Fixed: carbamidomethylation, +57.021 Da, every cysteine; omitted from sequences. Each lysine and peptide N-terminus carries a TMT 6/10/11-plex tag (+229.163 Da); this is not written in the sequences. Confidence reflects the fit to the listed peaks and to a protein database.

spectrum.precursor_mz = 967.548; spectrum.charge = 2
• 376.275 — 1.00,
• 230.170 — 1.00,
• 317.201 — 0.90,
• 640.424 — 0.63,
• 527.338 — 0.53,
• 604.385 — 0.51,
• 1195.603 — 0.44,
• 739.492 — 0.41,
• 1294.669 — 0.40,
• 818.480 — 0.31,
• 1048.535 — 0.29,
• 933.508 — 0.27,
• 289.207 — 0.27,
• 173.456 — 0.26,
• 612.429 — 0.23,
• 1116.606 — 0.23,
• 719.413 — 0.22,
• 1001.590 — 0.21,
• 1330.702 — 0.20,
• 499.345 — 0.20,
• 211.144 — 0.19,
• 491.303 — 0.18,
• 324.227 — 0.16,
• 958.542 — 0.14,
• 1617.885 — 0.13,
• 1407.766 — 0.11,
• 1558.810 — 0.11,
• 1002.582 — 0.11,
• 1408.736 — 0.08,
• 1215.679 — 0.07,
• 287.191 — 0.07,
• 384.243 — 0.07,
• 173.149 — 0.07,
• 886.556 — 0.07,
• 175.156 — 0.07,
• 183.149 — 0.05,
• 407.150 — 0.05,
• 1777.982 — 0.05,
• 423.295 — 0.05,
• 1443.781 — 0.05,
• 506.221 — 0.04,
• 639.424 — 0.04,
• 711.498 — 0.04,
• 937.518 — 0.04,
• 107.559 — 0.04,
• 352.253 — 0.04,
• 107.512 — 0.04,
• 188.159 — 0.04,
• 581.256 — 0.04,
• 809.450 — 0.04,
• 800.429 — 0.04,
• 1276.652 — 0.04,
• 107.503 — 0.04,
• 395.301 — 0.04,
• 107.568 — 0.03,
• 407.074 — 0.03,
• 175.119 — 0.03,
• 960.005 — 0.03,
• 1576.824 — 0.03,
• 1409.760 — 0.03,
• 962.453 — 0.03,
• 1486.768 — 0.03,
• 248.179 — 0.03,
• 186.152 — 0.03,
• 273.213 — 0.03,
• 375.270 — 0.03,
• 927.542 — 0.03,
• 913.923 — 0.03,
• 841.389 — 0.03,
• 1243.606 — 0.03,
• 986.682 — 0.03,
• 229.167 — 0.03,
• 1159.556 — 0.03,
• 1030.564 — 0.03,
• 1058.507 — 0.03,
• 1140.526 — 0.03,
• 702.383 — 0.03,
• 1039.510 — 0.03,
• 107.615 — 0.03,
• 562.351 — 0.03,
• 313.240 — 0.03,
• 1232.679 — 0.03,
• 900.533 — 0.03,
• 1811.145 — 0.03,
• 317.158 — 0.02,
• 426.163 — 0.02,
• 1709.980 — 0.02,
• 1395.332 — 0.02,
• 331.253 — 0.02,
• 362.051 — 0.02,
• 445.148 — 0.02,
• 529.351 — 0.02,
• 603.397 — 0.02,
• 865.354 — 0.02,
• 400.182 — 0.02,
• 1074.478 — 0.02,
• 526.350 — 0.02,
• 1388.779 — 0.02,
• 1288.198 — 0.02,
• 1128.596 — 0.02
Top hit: SPIIVFDDVDIDK - 0.70; SPLIVFDDVDLDK - 0.30
I/L variants: identical fragment masses.
Measured neutral mass: 1933.081 Da
Ion assignments (best match): y(1) 376.275; whole tag 230.170; b(1) 317.201; b(4) 640.424; b(3) 527.338; y(3) 604.385; y(8) 1195.603; b(5) 739.492; y(9) 1294.669; y(5) 818.480; y(7) 1048.535; y(6) 933.508; a(1) 289.207; a(4) 612.429; b(8) 1116.606; y(4) 719.413; b(7) 1001.590; b(10) 1330.702; a(3) 499.345; int. PI 211.144; y(2) 491.303; int. PII 324.227; precursor-H2O^2 958.542; y(12) 1617.885; y(10) 1407.766; b(12) 1558.810; b(9) 1215.679; b(6) 886.556; int. PI-CO 183.149; int. PIIV 423.295; b(11) 1443.781; a(5) 711.498; y(12)^2 809.450; y(9)-H2O 1276.652; y(4)-NH3 702.383

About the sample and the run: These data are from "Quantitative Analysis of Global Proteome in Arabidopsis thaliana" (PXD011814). Sample source (organism): Arabidopsis thaliana. Sample conditions: material: seedling. The digest was prepared with trypsin. Tandem mass spectra were obtained on Q Exactive by means of HCD fragmentation.